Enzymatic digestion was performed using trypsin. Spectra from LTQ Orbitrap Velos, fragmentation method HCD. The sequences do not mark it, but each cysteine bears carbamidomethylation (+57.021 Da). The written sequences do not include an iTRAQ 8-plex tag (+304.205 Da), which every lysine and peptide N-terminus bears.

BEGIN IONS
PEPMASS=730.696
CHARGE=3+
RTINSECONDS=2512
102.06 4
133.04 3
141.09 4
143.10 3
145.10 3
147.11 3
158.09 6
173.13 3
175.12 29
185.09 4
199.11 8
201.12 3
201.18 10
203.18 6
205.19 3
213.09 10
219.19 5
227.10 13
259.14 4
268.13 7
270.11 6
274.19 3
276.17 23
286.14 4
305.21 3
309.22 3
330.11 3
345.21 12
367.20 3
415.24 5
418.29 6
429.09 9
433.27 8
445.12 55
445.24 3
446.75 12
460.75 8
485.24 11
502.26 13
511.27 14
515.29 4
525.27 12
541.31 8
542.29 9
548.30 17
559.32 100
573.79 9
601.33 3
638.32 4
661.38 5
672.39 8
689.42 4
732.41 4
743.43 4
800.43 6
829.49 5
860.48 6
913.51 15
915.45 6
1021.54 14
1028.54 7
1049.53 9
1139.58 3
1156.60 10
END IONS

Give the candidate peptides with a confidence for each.
LRDACEPESGPDPSTVR
Match confidence: very strong

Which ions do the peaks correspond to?
175.12 [y1] | 274.19 [y2] | 559.32 [y5] | 915.45 [y9] | 418.29 [b1] | 689.42 [b3] | 345.21 [b3^2+] | 460.75 [b5^2+] | 1049.53 [b6] | 525.27 [b6^2+] | 573.79 [b7^2+] | 638.32 [b8^2+] | 158.09 [y1-NH3] | 445.24 [y4-NH3] | 541.31 [y5-H2O] | 542.29 [y5-NH3] | 672.39 [b3-NH3] | 743.43 [b4-NH3] | 1021.54 [a6] | 268.13 [internal PST-H2O] | 270.11 [internal GPD] | 286.14 [internal PST] | 102.06 [Imm-E] | 133.04 [Imm-C(cam)] | 305.21 [cleaved tag]

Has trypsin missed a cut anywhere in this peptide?
The sequence shows 1: after R2.

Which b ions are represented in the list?
b1, b3, b5, b6, b7 and b8.

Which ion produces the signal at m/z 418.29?
You are looking at b1 at m/z 418.29, which corresponds to the first residue (L), charge 1+.